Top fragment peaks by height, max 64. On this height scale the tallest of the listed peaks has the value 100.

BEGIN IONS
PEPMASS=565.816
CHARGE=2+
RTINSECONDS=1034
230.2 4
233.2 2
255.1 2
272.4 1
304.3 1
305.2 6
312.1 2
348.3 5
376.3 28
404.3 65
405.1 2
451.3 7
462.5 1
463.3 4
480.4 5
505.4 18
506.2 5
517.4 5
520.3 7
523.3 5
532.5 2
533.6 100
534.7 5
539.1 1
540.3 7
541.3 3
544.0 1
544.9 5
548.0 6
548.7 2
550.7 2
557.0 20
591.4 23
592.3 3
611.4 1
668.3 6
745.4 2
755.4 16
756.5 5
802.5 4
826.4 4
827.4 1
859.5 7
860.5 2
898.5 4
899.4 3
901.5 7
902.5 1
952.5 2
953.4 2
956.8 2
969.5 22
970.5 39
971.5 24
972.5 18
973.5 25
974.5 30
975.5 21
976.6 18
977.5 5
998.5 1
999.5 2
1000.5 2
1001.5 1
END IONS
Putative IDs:
* [+304.2071]-ASGAPGGGPR - 99%
Explained intensity: 23%
Bonds covered: 7 of 9
Observed mass: 1129.617 Da
Order not shown by the fragments: P5-G6, P9-R10
Fragment matches:
m/z 540.3: y6
m/z 668.3: y8
m/z 755.4: y9
m/z 376.3: b1
m/z 463.3: b2
m/z 520.3: b3
m/z 591.4: b4
m/z 745.4: b6
m/z 802.5: b7
m/z 859.5: b8
m/z 523.3: y6-NH3
m/z 348.3: a1
m/z 557.0: prec-H2O^2+
m/z 541.3: y6 iso1
m/z 592.3: b4 iso1
m/z 756.5: y9 iso1
m/z 860.5: b8 iso1

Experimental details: The biological material was derived from Rattus norvegicus. Experimental condition: material: neurointermediate lobe of pituitary; strain: Sprague Dawley; fraction: 10. The proteins underwent trypsin digestion. Mass spectrometer Orbitrap Fusion Lumos, fragmentation CID. Fragments were measured at unit resolution, so match them within 0.5 m/z.